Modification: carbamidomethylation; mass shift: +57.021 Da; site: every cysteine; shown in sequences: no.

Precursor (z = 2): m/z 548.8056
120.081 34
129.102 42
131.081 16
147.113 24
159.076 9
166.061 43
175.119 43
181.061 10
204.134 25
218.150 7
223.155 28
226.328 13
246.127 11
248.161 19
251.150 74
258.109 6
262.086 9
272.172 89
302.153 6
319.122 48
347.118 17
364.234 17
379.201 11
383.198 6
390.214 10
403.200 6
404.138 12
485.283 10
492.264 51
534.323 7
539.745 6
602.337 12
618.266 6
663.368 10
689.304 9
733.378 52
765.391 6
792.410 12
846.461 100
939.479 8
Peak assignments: {"175.119": "y1 +R", "602.337": "y5", "733.378": "y6 +M", "846.461": "y7 +L", "492.264": "y8(2+) +H", "251.150": "b2 +IH", "364.234": "b3 +L", "223.155": "a2"}
Call: IHLMQNGKR (confidence 99%)
Molecular formula: C46H81N17O12S; Intensity explained: 41%; Cleavages seen: 5 of 8; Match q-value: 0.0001; Precursor neutral mass: 1095.597 Da; Stretches of unproven order: Q5-K8
Further peaks fit a co-eluting peptide: SAFEETGKTK [z=2] - y1 147.113, b2 159.076, y2 248.161, y5 534.323, y6 663.368, y7 792.410, y8 939.479

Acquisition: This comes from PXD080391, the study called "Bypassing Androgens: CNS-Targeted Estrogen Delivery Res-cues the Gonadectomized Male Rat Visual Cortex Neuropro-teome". The sample derives from Rattus norvegicus. Proteolytic enzyme: trypsin. The mass spectrometer was Orbitrap Exploris 480.